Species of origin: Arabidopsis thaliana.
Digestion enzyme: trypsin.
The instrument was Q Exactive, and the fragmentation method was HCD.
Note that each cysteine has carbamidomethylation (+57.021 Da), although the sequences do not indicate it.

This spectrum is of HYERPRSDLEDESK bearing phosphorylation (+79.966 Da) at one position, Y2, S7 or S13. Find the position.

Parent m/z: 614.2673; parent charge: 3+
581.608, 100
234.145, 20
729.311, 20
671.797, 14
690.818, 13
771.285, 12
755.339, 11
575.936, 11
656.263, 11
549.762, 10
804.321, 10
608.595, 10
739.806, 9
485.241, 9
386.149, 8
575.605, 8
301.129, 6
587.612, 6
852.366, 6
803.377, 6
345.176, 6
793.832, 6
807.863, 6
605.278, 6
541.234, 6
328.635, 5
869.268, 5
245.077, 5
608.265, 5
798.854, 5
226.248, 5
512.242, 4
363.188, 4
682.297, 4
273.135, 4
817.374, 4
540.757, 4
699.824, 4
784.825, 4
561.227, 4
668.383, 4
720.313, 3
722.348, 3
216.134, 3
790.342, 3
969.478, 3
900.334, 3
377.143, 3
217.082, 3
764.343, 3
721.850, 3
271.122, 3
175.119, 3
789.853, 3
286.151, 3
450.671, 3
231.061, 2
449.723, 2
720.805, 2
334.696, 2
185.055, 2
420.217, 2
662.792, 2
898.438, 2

The modification sits at S7, so the peptide is HYERPRS(+79.97)DLEDESK. b(2) at 301.129 and b(6) 2+ at 420.217 will fit S7 but will not fit Y2. S7 accounts for y(2) at 234.145, b(11) 2+ at 739.806 and b(12) 2+ at 804.321, which S13 cannot do.

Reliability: very high, 99%
Fragment ions: 234.145: y(2); 363.188: y(3); 852.366: y(13) 2+; 301.129: b(2); 420.217: b(6) 2+; 561.227: b(8) 2+; 682.297: b(10) 2+; 739.806: b(11) 2+; 804.321: b(12) 2+; 216.134: y(2)-H2O; 345.176: y(3)-H2O; 721.850: y(12)-H3PO4 2+; 803.377: y(13)-H3PO4 2+; 512.242: b(8)-H3PO4 2+; 690.818: b(11)-H3PO4 2+; 755.339: b(12)-H3PO4 2+; 798.854: b(13)-H3PO4 2+; 273.135: a(2); 581.608: prec-H3PO4 3+; 608.265: prec-H2O 3+; 608.595: prec-NH3 3+; 217.082: int ES; 245.077: int ED; 286.151: int ER; 722.348: y(12)-H3PO4 2+ iso1